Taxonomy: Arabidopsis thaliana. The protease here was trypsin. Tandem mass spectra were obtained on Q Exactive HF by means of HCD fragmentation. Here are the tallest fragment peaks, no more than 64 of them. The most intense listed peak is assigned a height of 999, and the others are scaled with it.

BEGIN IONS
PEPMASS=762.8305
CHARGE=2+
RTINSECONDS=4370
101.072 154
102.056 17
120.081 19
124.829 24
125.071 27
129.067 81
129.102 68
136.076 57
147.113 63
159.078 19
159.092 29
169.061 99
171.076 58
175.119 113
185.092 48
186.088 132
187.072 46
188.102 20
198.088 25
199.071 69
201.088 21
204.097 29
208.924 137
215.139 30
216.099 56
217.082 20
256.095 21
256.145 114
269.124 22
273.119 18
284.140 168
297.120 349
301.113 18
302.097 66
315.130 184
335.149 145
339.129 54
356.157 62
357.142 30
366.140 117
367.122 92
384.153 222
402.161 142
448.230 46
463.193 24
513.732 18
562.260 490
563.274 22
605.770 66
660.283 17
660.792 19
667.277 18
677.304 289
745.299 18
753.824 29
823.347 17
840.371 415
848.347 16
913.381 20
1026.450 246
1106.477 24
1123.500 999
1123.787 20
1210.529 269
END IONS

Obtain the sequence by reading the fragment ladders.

Precursor at m/z 762.8305 and 2+, hence neutral mass 1523.646 Da.

y fragments, read from the C-terminus, starting with one water and one proton (19.018):
y1 175.119: +156.101 = R
y2 335.149: +160.030 = C(+57.02)
y3 448.230: +113.081 = L/I
y5 677.304: +229.074 = a gap that may be D + N (this step gives no order)
y6 840.371: +163.067 = Y
y7 1026.450: +186.079 = W
y8 1123.500: +97.050 = P
y9 1210.529: +87.029 = S
What remains between the final y ion and the whole peptide (MH+)? 314.12 = a gap that may be Q + W (this step gives no order)

b ions read from the N-terminal end; the starting point is a proton (1.007):
b 187.072: +186.065 = a gap that may be W, or A + D, or E + G (this step gives no order)
b 315.130: +128.058 = Q
b 402.161: +87.031 = S
b 848.347: +446.186 = unidentified residues

Result: <186.065>QSPWY<229.074>LC(cam)R, incomplete where a mass is shown. L = Leu or Ile.

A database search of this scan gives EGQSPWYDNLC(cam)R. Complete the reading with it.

186.065 = EG (calculated 186.064)
229.074 = DN (calculated 229.070)
Its calculated mass is 1523.646 Da, and the precursor gives 1523.646.

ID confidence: confident
Ion assignments: imm(Q) at 101.072, a1 at 102.056, imm(Y) at 136.076, a2 at 159.078, imm(W) at 159.092, b2-H2O at 169.061, y1 at 175.119, int. SP at 185.092, int. GQ at 186.088, b2 at 187.072, int. QS-CO at 188.102, int. QS-H2O at 198.088, int. QS at 216.099, int. PW-CO at 256.145, int. GQS at 273.119, int. PW at 284.140, b3-H2O at 297.120, b3 at 315.130, y2 at 335.149, b4-H2O at 384.153, b4 at 402.161, y3 at 448.230, y7++ at 513.732, y8++ at 562.260, y9++ at 605.770, y5-NH3 at 660.283, y10-H2O++ at 660.792, b6-H2O at 667.277, y5 at 677.304, p-H2O++ at 753.824, y6-NH3 at 823.347, y6 at 840.371, b7 at 848.347, y7 at 1026.450, y8-NH3 at 1106.477, y8 at 1123.500, y9 at 1210.529